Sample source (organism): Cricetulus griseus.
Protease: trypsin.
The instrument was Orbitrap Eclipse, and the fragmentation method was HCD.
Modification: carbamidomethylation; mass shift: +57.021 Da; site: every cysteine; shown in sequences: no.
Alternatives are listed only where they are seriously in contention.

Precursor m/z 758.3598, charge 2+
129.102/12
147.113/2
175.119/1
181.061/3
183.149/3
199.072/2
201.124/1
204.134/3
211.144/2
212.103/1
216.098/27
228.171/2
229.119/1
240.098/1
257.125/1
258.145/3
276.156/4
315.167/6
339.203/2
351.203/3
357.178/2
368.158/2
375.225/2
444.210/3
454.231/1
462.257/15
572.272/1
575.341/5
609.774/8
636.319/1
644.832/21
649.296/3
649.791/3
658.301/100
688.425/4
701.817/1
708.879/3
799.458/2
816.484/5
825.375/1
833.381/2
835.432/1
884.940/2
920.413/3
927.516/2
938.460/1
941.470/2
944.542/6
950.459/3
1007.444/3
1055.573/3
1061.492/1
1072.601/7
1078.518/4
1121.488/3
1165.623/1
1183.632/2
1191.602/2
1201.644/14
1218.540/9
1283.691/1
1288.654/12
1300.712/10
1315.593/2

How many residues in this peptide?
Residues: 14.

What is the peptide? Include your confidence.
LSPPNSSSSSFSYR (secure, 99%)

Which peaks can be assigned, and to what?
* 175.119 = y1
* 201.124 = b2
* 609.774 = y11^2
* 649.296 = y12-H2O^2
* 649.791 = y12-NH3^2
* 658.301 = y12^2
* 701.817 = y13^2
* 833.381 = y7
* 920.413 = y8
* 1007.444 = y9
* 1121.488 = y10
* 1218.540 = y11
* 1315.593 = y12
Probably mixed in: VKPLQDQNELFGK [z=2] - y1 147.113, y2 204.134, b2 228.171, y3 351.203, y7 835.432, y8 950.459, y9 1078.518, b10 1165.623, y10 1191.602, y11 1288.654